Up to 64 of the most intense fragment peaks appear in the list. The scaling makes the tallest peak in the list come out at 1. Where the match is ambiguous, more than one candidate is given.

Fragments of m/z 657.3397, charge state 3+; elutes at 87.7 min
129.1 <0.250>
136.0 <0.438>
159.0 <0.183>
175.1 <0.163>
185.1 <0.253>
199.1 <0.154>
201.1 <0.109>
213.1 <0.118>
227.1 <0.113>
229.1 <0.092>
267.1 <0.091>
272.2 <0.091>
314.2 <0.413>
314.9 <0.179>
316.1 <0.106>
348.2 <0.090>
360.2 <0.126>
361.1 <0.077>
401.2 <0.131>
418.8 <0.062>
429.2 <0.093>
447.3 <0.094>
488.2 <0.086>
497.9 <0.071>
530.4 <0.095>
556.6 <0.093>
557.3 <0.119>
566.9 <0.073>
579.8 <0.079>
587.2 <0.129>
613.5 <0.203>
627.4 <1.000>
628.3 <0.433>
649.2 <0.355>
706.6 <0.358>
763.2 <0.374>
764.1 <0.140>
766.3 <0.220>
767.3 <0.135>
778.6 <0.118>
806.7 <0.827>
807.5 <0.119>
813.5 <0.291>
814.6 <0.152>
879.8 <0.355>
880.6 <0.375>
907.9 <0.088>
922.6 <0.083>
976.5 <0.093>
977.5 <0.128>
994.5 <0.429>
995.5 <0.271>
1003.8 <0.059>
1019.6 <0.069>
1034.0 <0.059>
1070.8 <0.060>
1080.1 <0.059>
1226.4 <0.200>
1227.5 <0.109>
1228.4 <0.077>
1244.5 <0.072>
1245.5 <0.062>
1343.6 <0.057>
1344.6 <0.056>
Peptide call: ERFEGFLDYSVPEILR
Match confidence: 99%
Modified residues: none; Molecular formula: C91H136N22O27; Calculated mass: 1968.9945 Da; Matched intensity: 40%; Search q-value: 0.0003; Taxon: Mus musculus; Order taken from the database: E1-F6, L7-D8
Assignments:
  136.0 imm Y
  175.1 y1
  201.1 y3++
  314.2 y5++
  401.2 y3
  497.9 b8++
  530.4 y4
  627.4 y5
  628.3 y5 13C
  766.3 b6
  767.3 b6 13C
  813.5 y7
  814.6 y7 13C
  976.5 y8 or b8-H2O
  994.5 b8
  995.5 b8 13C
  1244.5 b10
  1245.5 b10 13C
  1343.6 b11
  1344.6 b11 13C

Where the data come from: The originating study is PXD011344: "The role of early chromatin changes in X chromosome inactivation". The biological material was derived from Mus musculus. The sample: strain: TX1072 female embryonic stem cell line or derived clone; material: embryonic stem cell nuclear extract; extract: anti-FLAG immunoprecipitation, on-bead digest. The sample was digested using trypsin. The measurements used Orbitrap Fusion as the mass spectrometer and HCD for fragmentation. Fragment masses are of low resolution, good to about 0.5 m/z.